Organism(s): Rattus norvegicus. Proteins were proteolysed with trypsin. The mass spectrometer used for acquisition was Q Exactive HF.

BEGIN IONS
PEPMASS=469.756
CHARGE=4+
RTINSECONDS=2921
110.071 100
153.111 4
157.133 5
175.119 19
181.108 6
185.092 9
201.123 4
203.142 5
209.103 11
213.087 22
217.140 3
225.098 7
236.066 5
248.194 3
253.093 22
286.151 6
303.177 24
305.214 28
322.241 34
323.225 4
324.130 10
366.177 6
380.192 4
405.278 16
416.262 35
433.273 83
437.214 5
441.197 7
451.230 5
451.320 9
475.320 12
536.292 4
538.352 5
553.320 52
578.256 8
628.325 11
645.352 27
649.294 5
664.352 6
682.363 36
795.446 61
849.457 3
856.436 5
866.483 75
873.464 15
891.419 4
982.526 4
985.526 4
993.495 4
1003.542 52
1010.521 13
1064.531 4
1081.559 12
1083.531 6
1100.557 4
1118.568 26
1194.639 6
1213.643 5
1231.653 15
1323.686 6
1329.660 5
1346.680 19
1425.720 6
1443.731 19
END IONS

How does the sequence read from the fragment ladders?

The precursor has m/z 469.756 and charge 4+, which gives a neutral mass of 1874.995 Da.

y fragments, read from the C-terminus, starting with one water and one proton (19.018):
y1 175.119: +156.101 = R
y2 303.177: +128.058 = Q
y3 416.262: +113.085 = L/I
y4 553.320: +137.058 = H
y5 682.363: +129.043 = E
y6 795.446: +113.083 = L/I
y7 866.483: +71.037 = A
y8 1003.542: +137.059 = H
y9 1118.568: +115.026 = D
y10 1231.653: +113.085 = L/I
y11 1346.680: +115.027 = D
y12 1443.731: +97.051 = P
From: last y ion; to: whole peptide (MH+); difference: 432.27 = Q with the terminal +304.21

b ladder (N-terminus first), start = proton (1.007):
b1 433.273: +432.266 = Q with the terminal +304.21
b3 645.352: +212.079 = a gap consistent with D + P
b5 873.464: +228.112 = a gap consistent with D + L/I, or E + V, or M + P
b6 1010.521: +137.057 = H
b7 1081.559: +71.038 = A
b8 1194.639: +113.080 = L/I
b9 1323.686: +129.047 = E

(+304.21)-QPDLDHALEHLQR, calculated mass 1874.992 Da, is the peptide that was matched. These steps cannot tell L from I.

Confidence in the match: 99%
Annotation:
110.071 → Imm-H
175.119 → y1
181.108 → int(HA-28)
185.092 → int(PD-28)
209.103 → int(HA)
213.087 → int(PD)
225.098 → int(DH-28)
253.093 → int(DH)
286.151 → y2-17
303.177 → y2
305.214 → whole tag
324.130 → int(DHA)
366.177 → int(LDH)
380.192 → int(LEH)
405.278 → a1
416.262 → y3
433.273 → b1
437.214 → int(LDHA)
441.197 → int(PDLD)
451.230 → int(HALE)
536.292 → y4-17
553.320 → y4
578.256 → int(PDLDH)
628.325 → b3-17
645.352 → b3
649.294 → int(PDLDHA)
664.352 → y5-18
682.363 → y5
795.446 → y6
849.457 → y7-17
856.436 → b5-17
866.483 → y7
873.464 → b5
982.526 → a6
985.526 → y8-18
993.495 → b6-17
1003.542 → y8
1010.521 → b6
1064.531 → b7-17
1081.559 → b7
1100.557 → y9-18
1118.568 → y9
1194.639 → b8
1213.643 → y10-18
1231.653 → y10
1323.686 → b9
1329.660 → y11-17
1346.680 → y11
1425.720 → y12-18
1443.731 → y12